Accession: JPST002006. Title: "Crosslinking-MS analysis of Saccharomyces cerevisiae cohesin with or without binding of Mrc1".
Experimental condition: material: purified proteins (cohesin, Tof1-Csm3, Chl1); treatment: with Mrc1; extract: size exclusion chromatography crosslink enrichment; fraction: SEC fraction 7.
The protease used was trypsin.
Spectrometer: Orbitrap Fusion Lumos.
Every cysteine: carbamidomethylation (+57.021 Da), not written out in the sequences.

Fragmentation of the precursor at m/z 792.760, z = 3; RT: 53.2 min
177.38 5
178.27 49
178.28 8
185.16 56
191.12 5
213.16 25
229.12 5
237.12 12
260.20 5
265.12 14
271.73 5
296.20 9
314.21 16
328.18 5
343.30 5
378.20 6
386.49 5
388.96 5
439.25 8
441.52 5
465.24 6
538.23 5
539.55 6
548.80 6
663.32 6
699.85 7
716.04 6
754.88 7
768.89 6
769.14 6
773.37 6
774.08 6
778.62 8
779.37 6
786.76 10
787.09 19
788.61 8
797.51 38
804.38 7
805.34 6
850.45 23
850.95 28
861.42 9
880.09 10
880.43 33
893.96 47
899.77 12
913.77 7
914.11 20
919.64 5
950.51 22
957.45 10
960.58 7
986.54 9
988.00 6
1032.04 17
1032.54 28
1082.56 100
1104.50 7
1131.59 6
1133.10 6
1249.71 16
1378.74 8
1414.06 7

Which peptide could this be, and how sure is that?
1. LVTYISPSHESTTYPLVEVLK [very high, 99%]

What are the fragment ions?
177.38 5 none
178.27 49 none
178.28 8 none
185.16 56 a2+
191.12 5 none
213.16 25 b2+
229.12 5 int(VE)
237.12 12 int(TY-CO)
260.20 5 y2+
265.12 14 int(TY)
271.73 5 none
296.20 9 b3-H2O+
314.21 16 b3+
328.18 5 none
343.30 5 none
378.20 6 int(TYI)
386.49 5 none
388.96 5 none
439.25 8 int(PLVE)
441.52 5 none
465.24 6 none
538.23 5 int(PSHES)
539.55 6 none
548.80 6 none
663.32 6 none
699.85 7 b13-H2O++
716.04 6 none
754.88 7 none
768.89 6 none
769.14 6 none
773.37 6 none
774.08 6 none
778.62 8 none
779.37 6 none
786.76 10 precursor-H2O+++
787.09 19 precursor-NH3+++
788.61 8 none
797.51 38 y7+
804.38 7 none
805.34 6 none
850.45 23 y15++
850.95 28 y15++ iso1
861.42 9 none
880.09 10 none
880.43 33 none
893.96 47 y16++
899.77 12 none
913.77 7 none
914.11 20 none
919.64 5 none
950.51 22 y17++
957.45 10 none
960.58 7 y8+
986.54 9 none
988.00 6 none
1032.04 17 y18++
1032.54 28 y18++ iso1
1082.56 100 y19++
1104.50 7 none
1131.59 6 none
1133.10 6 none
1249.71 16 y11+
1378.74 8 y12+
1414.06 7 none

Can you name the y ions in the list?
y2, y7, y8, y11, y12, y15, y16, y17, y18 and y19.

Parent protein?
Cell cycle serine/threonine-protein kinase CDC5/MSD2 (CDC5, P32562), residues 652 to 672.